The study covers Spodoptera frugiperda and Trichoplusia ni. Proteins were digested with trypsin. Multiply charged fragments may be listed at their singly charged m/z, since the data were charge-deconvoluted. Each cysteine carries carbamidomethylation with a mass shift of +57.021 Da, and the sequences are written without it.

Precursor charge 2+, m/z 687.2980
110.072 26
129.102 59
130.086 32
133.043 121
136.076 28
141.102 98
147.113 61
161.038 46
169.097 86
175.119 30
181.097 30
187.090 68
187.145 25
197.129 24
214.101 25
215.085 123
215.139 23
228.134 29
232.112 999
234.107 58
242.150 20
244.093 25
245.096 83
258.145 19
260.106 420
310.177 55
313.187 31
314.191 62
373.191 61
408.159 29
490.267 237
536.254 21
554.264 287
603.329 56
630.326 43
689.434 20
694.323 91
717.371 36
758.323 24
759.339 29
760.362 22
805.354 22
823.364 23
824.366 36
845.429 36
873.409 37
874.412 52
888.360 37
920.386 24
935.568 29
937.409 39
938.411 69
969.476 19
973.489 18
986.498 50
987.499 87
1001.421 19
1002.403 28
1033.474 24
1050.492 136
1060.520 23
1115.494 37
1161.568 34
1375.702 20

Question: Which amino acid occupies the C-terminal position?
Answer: Lysine, written K.

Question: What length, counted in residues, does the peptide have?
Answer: 11 residues in total.

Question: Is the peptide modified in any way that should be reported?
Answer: Yes. To be listed: oxidation on M7 and oxidation on M9.

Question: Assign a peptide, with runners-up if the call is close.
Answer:
  CVLNEGM[Oxidation]PM[Oxidation]YK | 99%

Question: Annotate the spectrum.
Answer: 232.112 a2+, 260.106 b2+, 554.264 y4+, 490.267 y4-CH4SO+, 1050.492 y9-CH4SO+, 133.043 a1+, 694.323 y6-CH4SO+, 245.096 internal-M[Oxidation]P, 373.191 b3+, 147.113 y1+, 129.102 y1-H2O+, 310.177 y2+, 937.409 y8-CH4SO+, 130.086 y1-NH3+, 228.134 internal-LN, 408.159 internal-PM[Oxidation]Y, 136.076 immonium Y, 244.093 internal-NE, 758.323 y6+, 823.364 y7-CH4SO+, 536.254 y4-H2O+

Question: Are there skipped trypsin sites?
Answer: Missed sites: 0.

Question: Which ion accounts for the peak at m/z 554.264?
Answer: m/z 554.264 = y4+; the last 4 residues (PMYK), charge 1+.

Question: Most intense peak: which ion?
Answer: Ion: a2+. m/z: 232.112. Corresponds to the first 2 residues (CV), charge 1+, minus CO.

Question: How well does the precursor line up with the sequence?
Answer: The calculated m/z comes out at 687.2985, for an error of -0.8 ppm.